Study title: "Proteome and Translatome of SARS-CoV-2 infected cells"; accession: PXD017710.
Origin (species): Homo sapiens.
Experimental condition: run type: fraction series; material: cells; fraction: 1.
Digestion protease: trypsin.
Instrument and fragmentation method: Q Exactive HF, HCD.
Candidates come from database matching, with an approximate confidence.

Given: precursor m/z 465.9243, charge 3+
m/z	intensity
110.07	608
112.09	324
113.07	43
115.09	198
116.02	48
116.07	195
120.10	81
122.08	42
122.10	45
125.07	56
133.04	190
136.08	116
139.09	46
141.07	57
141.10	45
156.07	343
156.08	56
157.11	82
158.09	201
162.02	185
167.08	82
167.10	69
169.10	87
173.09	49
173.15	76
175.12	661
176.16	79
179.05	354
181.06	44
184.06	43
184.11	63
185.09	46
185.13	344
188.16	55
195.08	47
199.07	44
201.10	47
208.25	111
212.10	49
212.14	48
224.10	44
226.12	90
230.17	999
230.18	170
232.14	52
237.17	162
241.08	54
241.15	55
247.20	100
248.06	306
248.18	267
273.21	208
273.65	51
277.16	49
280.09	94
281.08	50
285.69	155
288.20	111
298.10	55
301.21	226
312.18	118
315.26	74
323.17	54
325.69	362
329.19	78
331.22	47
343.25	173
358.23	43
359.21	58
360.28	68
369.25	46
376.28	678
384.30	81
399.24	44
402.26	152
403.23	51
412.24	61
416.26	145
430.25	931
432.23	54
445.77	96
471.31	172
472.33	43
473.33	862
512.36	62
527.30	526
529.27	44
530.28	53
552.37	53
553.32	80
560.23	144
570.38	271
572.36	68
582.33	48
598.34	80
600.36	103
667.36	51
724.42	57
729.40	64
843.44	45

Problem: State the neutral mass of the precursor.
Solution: By the relation M = (m/z − 1.00728) × 3, M is 1394.751 Da.

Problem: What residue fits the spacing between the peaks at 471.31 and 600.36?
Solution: That is a gap of 129.05, so it matches glutamate (E) (residue mass 129.04).

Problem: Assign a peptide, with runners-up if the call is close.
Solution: (tmt)-LQEENHQLR
Certainty: 99%

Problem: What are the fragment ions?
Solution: 110.07 [imm. H] | 112.09 [imm. R-NH3] | 157.11 [y1-H2O] | 158.09 [y1-NH3] | 175.12 [y1] | 230.17 [whole tag] | 277.16 [y4++] | 288.20 [y2] | 315.26 [a1] | 343.25 [b1] | 399.24 [y3-NH3] | 416.26 [y3] | 471.31 [b2] | 553.32 [y4] | 572.36 [a3] | 600.36 [b3] | 667.36 [y5] | 729.40 [b4] | 843.44 [b5]

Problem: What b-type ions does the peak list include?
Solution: b1, b2, b3, b4 and b5.

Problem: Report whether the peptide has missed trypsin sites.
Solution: Missed cleavages: none.